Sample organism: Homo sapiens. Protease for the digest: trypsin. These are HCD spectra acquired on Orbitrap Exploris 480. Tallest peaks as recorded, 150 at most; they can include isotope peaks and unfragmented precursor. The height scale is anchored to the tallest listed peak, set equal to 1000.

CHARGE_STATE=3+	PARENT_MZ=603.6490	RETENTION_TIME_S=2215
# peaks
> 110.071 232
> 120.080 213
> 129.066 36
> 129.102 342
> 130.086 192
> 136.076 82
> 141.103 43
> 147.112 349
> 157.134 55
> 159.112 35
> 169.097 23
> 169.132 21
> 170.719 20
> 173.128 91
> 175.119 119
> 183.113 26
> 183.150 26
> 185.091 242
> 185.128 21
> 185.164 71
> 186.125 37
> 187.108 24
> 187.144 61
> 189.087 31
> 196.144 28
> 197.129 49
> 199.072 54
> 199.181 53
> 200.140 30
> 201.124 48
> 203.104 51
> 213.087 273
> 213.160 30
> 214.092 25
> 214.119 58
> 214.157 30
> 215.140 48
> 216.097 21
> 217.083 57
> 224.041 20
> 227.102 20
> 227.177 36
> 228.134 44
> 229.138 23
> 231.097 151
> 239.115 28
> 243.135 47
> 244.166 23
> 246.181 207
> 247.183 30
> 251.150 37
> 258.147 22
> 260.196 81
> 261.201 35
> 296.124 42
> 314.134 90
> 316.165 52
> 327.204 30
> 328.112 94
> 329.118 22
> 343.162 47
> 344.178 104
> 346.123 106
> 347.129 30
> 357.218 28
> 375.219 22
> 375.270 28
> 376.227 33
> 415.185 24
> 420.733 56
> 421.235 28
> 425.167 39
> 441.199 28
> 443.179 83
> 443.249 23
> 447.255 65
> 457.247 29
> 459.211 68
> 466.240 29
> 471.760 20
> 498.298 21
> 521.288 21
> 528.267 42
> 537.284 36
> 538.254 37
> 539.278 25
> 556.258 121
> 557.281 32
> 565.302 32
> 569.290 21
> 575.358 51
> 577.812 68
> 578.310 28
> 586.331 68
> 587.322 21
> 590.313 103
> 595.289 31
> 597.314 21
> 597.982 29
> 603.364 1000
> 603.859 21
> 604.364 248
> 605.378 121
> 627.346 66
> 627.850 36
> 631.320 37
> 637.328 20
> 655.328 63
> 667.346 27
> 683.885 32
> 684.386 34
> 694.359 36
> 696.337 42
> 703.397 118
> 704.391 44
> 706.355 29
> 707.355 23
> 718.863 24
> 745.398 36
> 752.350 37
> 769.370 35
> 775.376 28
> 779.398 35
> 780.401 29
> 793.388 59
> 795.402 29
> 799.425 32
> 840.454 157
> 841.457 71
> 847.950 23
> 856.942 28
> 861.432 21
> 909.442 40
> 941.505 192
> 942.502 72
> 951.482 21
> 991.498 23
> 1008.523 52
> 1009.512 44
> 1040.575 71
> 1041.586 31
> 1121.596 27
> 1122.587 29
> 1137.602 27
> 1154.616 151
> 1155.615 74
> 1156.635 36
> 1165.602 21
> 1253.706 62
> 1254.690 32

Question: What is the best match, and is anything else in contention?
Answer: PDTELVNVTHLNTEVK
ID confidence: 99%

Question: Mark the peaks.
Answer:
147.112	y1
246.181	y2
375.219	y3
590.313	y5
703.397	y6
840.454	y7
420.733	y7^2
941.505	y8
1040.575	y9
1154.616	y10
577.812	y10^2
627.346	y11^2
683.885	y12^2
213.087	b2
314.134	b3
443.179	b4
556.258	b5
655.328	b6
769.370	b7
667.346	b12^2
129.102	y1-H2O
130.086	y1-NH3
296.124	b3-H2O
425.167	b4-H2O
538.254	b5-H2O
752.350	b7-NH3
951.482	b9-H2O
185.091	a2
415.185	a4
528.267	a5
597.982	parent-NH3^3
173.128	int VT-CO
183.113	int VT-H2O
185.164	int LV-CO
186.125	int VN-CO
189.087	int DT-CO
199.072	int DT-H2O
200.140	int LN-CO
201.124	int VT
203.104	int TE-CO
213.160	int LV
214.119	int VN
215.140	int EL-CO
216.097	int NT
217.083	int DT
228.134	int LN
231.097	int TE
239.115	int TH
243.135	int EL
251.150	int HL
327.204	int LVN
328.112	int DTE-H2O
346.123	int DTE
443.249	int TELV
466.240	int THLN
110.071	H immonium
214.092	b2 13C
247.183	y2 13C
329.118	int DTE-H2O 13C
347.129	int DTE 13C
421.235	y7^2 13C
578.310	y10^2 13C
627.850	y11^2 13C
684.386	y12^2 13C
841.457	y7 13C
942.502	y8 13C
1041.586	y9 13C
1155.615	y10 13C

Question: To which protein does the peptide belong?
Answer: Cyclin-dependent kinase 12 (CDK12, Q9NYV4), residues 458 to 473.

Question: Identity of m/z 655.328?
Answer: m/z 655.328 is assigned as b6, that is, the first 6 residues (PDTELV), charge 1+.

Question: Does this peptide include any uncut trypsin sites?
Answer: None were missed.